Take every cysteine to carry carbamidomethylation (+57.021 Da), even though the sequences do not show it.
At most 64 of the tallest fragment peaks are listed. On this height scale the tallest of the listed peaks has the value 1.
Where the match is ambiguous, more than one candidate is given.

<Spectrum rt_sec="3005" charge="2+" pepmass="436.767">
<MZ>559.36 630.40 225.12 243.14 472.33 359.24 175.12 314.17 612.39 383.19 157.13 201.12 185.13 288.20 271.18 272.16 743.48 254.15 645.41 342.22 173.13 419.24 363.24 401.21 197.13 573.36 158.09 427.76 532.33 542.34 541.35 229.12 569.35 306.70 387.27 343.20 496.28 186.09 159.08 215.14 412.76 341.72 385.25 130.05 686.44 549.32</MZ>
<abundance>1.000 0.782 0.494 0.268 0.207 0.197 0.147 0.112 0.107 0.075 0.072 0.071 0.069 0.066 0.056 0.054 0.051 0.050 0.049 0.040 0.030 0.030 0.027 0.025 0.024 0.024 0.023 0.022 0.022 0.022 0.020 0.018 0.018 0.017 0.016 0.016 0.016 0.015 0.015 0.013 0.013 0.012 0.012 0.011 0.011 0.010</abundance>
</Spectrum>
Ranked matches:
- (+42.01)-SLASLALR 99%
Mods: acetylation on the N-terminus
Explained intensity: 94%
Source protein: Acyl-coenzyme A thioesterase MBLAC2 (MBLAC2, Q68D91)
Residues: 264-271
Observed mass: 871.519 Da
Stretches of unproven order: none
What each peak is: b1+ (130.05) | internal LA-CO (157.13) | y1-NH3+ (158.09) | internal AS (159.08) | internal SL-CO (173.13) | y1+ (175.12) | internal LA (185.13) | internal SL (201.12) | a2+ (215.14) | b2-H2O+ (225.12) | b2+ (243.14) | internal LAS-H2O (254.15) | y2-NH3+ (271.18) | internal LAS (272.16) | y2+ (288.20) | y6-H2O++ (306.70) | b3+ (314.17) | y3-NH3+ (342.22) | internal ASLA (343.20) | y3+ (359.24) | y7-H2O++ (363.24) | b4-H2O+ (383.19) | internal LASL (385.25) | b4+ (401.21) | precursor-H2O++ (427.76) | y4+ (472.33) | b5-H2O+ (496.28) | y5-H2O+ (541.35) | y5-NH3+ (542.34) | y5+ (559.36) | y6-H2O+ (612.39) | y6+ (630.40) | y7+ (743.48)

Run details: Origin (species): Homo sapiens. Protein cleavage by trypsin. Fragmentation was done with HCD.